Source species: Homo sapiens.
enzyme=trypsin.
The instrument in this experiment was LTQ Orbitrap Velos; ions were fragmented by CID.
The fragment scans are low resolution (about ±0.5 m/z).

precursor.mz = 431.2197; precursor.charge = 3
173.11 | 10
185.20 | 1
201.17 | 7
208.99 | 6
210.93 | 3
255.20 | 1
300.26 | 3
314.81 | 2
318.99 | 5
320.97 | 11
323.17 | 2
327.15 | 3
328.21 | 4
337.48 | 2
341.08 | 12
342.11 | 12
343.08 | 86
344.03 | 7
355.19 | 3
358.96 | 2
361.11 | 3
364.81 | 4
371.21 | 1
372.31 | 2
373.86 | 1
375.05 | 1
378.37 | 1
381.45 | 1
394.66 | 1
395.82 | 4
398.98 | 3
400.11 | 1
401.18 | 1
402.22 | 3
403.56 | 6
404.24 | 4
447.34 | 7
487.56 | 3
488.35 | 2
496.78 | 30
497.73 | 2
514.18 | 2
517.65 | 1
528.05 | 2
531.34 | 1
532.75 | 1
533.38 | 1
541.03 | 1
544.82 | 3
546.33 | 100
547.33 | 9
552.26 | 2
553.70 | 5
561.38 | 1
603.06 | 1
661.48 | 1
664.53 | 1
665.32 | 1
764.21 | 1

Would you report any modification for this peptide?
Yes; oxidation on M10 and a heavy SILAC label on R11.

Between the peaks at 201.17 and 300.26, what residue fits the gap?
The separation is 99.09, consistent with valine (V) at residue mass 99.07.

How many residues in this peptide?
Residues: 11.

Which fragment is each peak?
y2 +M[Oxidation]R[Label:13C(6)]: 328.21
y5++ +HED: 355.19
y7++ +SP: 447.34
y8++ +V: 496.78
y9++ +V: 546.33
b2 +SL: 201.17
b3 +V: 300.26
a2: 173.11

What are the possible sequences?
SLVVSPHEDM[Oxidation]R[Label:13C(6)] 99%

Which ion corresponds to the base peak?
m/z 546.33 is due to y9++, that is, the last 9 residues (VVSPHEDMR), charge 2+.

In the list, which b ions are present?
b2 and b3.

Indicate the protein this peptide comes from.
Serine/threonine-protein kinase mTOR (MTOR, P42345), residues 1641 to 1651.

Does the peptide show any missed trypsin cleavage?
There are none.